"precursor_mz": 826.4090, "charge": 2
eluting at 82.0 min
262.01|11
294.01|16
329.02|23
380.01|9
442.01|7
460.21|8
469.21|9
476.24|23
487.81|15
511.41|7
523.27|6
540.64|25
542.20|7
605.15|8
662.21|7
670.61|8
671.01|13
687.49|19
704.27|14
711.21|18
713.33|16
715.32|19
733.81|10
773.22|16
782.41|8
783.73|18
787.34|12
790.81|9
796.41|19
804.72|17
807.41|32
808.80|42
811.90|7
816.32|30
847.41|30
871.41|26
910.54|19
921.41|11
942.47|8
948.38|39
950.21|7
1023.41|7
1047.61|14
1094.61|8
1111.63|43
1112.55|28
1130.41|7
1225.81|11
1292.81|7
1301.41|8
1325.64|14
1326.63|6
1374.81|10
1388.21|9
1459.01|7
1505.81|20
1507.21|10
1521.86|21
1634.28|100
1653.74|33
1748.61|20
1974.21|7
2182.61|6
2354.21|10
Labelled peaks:
1111.63: y9
948.38: y8
847.41: y7
1112.55: y9 isotope
476.24: y4
1505.81: b13
715.32: y6-H2O
687.49: b6-NH3
713.33: y12++
704.27: b6
1047.61: b9
1325.64: y11
787.34: b7-H2O
262.01: y2
605.15: y5
1094.61: y9-NH3
1326.63: y11 isotope
523.27: b5-H2O
First choice: VQVTLYTNQEDVDK
Conf.: firm, 99%
Modified residues: none
Monoisotopic mass: 1650.8101 Da
Backbone bonds with an ion: 9 of 13
Source protein: CO-methylating acetyl-CoA synthase (cdhC, A0A975BGZ4)
Order not shown by the fragments: V1-Q2, T4-L5, N8-Q9, D11-V12

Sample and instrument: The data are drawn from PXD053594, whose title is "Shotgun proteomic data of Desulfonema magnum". The origin of the sample is Desulfonema magnum str. Montpellier. The study asks how the sulfate-reducing Desulfobacteraceae family achieves its broad substrate range, using proteogenomics of six representative species grown on many substrates. This dataset holds shotgun proteomes of Desulfonema magnum cells grown with different single organic substrates (aliphatic acids and aromatic compounds), one run per substrate here. The sample: material: cells; medium: malate; extract: whole-cell lysate, in-solution tryptic digest (shotgun). Proteins were cut into peptides with trypsin. Note that the instrument was Bruker Daltonics amaZon series. Expect fragment mass errors of up to 0.5 m/z.